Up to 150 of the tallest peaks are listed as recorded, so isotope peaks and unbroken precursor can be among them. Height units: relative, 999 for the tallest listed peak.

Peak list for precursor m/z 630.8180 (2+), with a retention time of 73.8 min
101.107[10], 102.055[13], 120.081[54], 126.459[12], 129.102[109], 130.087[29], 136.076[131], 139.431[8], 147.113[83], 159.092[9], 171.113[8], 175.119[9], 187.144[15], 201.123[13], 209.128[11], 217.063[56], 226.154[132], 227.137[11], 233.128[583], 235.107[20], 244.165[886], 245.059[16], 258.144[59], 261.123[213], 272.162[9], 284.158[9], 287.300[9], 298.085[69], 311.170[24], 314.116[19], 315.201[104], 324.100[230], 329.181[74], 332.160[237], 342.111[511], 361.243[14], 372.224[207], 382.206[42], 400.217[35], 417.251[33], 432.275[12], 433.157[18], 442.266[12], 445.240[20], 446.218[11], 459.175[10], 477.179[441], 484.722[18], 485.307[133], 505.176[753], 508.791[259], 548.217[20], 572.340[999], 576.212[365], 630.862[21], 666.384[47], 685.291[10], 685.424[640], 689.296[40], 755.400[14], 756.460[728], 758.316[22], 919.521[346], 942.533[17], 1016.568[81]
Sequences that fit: {"C(+39.99)TPYAISLGAPK": "medium"}
Fragment ions: 101.107 is immonium K | 129.102 is y1-H2O | 130.087 is y1-NH3 | 136.076 is immonium Y | 147.113 is y1 | 171.113 is internal LG | 201.123 is internal IS | 217.063 is a2 | 226.154 is y2-H2O | 227.137 is y2-NH3 | 233.128 is internal PY-CO | 235.107 is internal YA | 244.165 is y2 | 245.059 is b2 | 258.144 is internal SLG | 261.123 is internal PY | 272.162 is internal AIS | 314.116 is a3 | 315.201 is y3 | 324.100 is b3-H2O | 329.181 is internal SLGA | 332.160 is internal PYA | 342.111 is b3 | 372.224 is y4 | 477.179 is a4 | 485.307 is y5 | 505.176 is b4 | 508.791 is y10++ | 548.217 is a5 | 572.340 is y6 | 576.212 is b5 | 685.424 is y7 | 689.296 is b6 | 756.460 is y8 | 758.316 is b7-H2O | 919.521 is y9 | 1016.568 is y10

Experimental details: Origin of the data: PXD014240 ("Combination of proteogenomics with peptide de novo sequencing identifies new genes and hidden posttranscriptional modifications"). The sample is from Sordaria macrospora. The peptides come from proteins digested with trypsin.